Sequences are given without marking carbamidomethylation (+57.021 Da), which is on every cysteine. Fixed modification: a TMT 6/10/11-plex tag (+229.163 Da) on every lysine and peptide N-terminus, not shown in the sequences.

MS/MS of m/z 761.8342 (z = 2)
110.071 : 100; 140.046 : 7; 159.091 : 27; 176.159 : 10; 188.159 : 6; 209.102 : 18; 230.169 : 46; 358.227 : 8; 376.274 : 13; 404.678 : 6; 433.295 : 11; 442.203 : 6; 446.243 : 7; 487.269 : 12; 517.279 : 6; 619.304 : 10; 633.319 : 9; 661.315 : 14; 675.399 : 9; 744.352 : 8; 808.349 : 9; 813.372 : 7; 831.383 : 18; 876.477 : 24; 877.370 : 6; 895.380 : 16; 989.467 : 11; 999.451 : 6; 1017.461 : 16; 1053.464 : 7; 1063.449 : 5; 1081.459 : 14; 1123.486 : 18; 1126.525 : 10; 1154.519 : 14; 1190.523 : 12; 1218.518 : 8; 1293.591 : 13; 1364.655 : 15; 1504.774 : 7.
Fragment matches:
mz,ion
442.203,y4
661.315,b4
808.349,b5
895.380,b6
1081.459,b7
1218.518,b8
744.352,b5-64
831.383,b6-64
877.370,b6-18
1017.461,b7-64
1063.449,b7-18
1154.519,b8-64
633.319,a4
1053.464,a7
1190.523,a8
110.071,imm H
159.091,imm W
230.169,whole tag
Possible peptides:
- GCDVM(ox)SWHATN: confident
Formula: C60[13C]4H96N17[15N]O21S2
Calculated monoisotopic mass: 1521.6543 Da
Precursor mass error: -0.3 ppm
Share of listed intensity explained: 59%
Bond coverage: 5 of 10
Source protein: Pyruvate dehydrogenase E1 component subunit alpha (NEMVEDRAFT_v1g233533, A7SRY1)
Taxon: Nematostella vectensis
Observed mass: 1521.654 Da
Stretches of unproven order: G1-V4, A9-N11

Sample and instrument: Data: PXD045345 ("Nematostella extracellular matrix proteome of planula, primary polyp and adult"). The sample analysed here came from Nematostella vectensis. The sample: material: decellularized mesoglea (extracellular matrix). Protein cleavage by trypsin. The mass spectrometer used for acquisition was Q Exactive.